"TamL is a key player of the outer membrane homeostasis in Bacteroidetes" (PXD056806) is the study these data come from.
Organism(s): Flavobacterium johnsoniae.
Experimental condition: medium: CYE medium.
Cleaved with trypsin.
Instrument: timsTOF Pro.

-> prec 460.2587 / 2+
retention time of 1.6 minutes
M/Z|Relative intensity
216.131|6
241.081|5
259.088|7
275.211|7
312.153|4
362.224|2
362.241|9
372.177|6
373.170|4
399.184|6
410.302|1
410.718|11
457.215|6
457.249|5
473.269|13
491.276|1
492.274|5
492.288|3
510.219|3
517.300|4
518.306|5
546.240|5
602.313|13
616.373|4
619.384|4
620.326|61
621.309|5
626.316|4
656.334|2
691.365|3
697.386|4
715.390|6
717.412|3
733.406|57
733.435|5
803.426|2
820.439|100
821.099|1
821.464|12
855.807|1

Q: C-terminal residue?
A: Lysine, symbol K.

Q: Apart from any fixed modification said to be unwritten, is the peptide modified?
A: The answer is no.

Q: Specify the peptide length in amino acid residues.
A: 8 amino acid residues.

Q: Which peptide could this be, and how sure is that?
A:
#1 VSIEESKK	0.99

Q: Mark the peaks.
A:
  275.21 y2
  362.24 y3
  372.18 IEE internal
  410.72 y7^2+
  473.27 y4-H2O
  491.28 y4
  602.31 y5-H2O
  620.33 y5
  715.39 y6-H2O
  733.41 y6
  803.43 y7-NH3
  820.44 y7